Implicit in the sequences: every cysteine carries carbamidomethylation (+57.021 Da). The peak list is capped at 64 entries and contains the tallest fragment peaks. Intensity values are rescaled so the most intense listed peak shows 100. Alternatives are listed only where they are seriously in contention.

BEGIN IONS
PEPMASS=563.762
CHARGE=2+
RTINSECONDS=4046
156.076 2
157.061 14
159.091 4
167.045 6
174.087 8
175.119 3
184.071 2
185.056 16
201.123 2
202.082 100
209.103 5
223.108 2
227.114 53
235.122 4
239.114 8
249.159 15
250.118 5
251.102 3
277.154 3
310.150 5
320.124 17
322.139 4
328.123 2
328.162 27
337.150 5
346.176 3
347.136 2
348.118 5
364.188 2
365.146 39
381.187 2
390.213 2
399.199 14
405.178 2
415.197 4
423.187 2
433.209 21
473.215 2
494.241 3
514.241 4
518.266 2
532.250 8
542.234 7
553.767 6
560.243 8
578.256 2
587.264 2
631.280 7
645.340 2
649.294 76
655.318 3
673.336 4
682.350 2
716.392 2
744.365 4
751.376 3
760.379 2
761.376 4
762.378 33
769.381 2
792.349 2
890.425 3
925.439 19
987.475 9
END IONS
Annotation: 227.114 y2 +HA, 328.162 y3 +T, 399.199 y4 +A, 649.294 y6 +SY, 762.378 y7 +I, 925.439 y8 +Y, 202.082 b2 +SN, 365.146 b3 +Y, 209.103 y2-H2O, 310.150 y3-H2O, 381.187 y4-H2O, 631.280 y6-H2O, 744.365 y7-H2O, 184.071 b2-H2O, 185.056 b2-NH3, 347.136 b3-H2O, 348.118 b3-NH3, 174.087 a2, 337.150 a3, 201.123 internal IS, 223.108 internal SY-CO, 239.114 internal TH, 249.159 internal YI-CO, 251.102 internal SY, 277.154 internal YI, 322.139 internal SYA, 346.176 internal YIS-H2O, 364.188 internal YIS, 423.187 internal SYAT, 473.215 internal YATH
Interpretation: SNYISYATHA
Reliability: 0.99
Not ruled out: -
Modifications: none | Formula: C50H71N13O17 | Calculated mass: 1125.5091 Da | Explained intensity: 74% | Bond coverage: 6 of 9 | Protein match: Ferredoxin oxidoreductase alpha subunit (forA1, O67254) | Residues: 247-256 | Organism: Aquifex aeolicus | Order not fixed by the main ion series: S1-N2, S5-Y6, H9-A10

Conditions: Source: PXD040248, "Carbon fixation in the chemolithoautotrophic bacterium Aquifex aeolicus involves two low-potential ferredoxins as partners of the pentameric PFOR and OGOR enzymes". Biological source: Aquifex aeolicus. Conditions of this sample: strain: VF5; material: cells; medium: SME mineral medium with thiosulfate under H2/CO2; time: late exponential phase; extract: total protein extract (5% SDS), S-Trap digestion. Protease for the digest: trypsin. The instrument in this experiment was Q Exactive; ions were fragmented by HCD.